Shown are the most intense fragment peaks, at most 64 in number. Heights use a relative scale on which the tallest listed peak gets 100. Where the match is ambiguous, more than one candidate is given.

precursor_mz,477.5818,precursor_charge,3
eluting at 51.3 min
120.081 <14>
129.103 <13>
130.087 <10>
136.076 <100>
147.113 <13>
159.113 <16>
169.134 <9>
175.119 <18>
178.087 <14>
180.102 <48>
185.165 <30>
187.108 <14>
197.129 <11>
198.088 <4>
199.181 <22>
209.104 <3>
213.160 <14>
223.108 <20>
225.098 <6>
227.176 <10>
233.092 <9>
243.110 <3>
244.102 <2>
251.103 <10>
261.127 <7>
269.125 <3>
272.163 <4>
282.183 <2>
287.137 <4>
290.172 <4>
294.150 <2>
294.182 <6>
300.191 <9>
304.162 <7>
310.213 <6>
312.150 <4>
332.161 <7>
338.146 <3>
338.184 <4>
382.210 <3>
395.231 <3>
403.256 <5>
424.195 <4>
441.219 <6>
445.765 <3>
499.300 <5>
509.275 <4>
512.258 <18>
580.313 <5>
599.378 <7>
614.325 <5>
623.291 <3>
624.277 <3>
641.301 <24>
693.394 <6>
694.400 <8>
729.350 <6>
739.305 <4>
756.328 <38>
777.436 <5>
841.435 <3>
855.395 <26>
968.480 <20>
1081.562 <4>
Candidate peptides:
- YSVILVDEAHER: 99%
Mods: none
Chemical formula: C63H99N17O21
Precursor mass error: +2.4 ppm
Share of listed intensity explained: 64%
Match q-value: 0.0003
Protein's organism: Treponema denticola
Order not shown by the fragments: Y1-S2
Fragment ions:
120.081 <14> "?"
129.103 <13> "?"
130.087 <10> "?"
136.076 <100> "Y immonium"
147.113 <13> "?"
159.113 <16> "internal-SV-28"
169.134 <9> "?"
175.119 <18> "y1"
178.087 <14> "?"
180.102 <48> "?"
185.165 <30> "internal-VI-28"
187.108 <14> "internal-SV"
197.129 <11> "?"
198.088 <4> "?"
199.181 <22> "internal-IL-28"
209.104 <3> "internal-AH"
213.160 <14> "internal-VI"
223.108 <20> "a2"
225.098 <6> "?"
227.176 <10> "internal-IL"
233.092 <9> "b2-18"
243.110 <3> "?"
244.102 <2> "?"
251.103 <10> "b2"
261.127 <7> "?"
269.125 <3> "?"
272.163 <4> "?"
282.183 <2> "internal-SVI-18"
287.137 <4> "y2-17"
290.172 <4> "?"
294.150 <2> "?"
294.182 <6> "?"
300.191 <9> "internal-SVI"
304.162 <7> "y2"
310.213 <6> "?"
312.150 <4> "y5-18(2+)"
332.161 <7> "b3-18"
338.146 <3> "internal-EAH"
338.184 <4> "?"
382.210 <3> "?"
395.231 <3> "?"
403.256 <5> "?"
424.195 <4> "y3-17"
441.219 <6> "y3"
445.765 <3> "?"
499.300 <5> "?"
509.275 <4> "?"
512.258 <18> "y4"
580.313 <5> "?"
599.378 <7> "?"
614.325 <5> "?"
623.291 <3> "y5-18"
624.277 <3> "y5-17"
641.301 <24> "y5"
693.394 <6> "?"
694.400 <8> "?"
729.350 <6> "?"
739.305 <4> "y6-17"
756.328 <38> "y6"
777.436 <5> "?"
841.435 <3> "?"
855.395 <26> "y7"
968.480 <20> "y8"
1081.562 <4> "y9"

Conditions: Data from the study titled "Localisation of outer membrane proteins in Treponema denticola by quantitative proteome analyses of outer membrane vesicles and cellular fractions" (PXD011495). Species sampled: Treponema denticola ATCC 35405. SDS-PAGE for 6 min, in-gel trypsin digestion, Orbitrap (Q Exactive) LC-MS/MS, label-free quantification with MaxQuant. Experimental condition: strain: ATCC 35405. The protease used was trypsin. MS2 spectra: HCD, acquired on Q Exactive.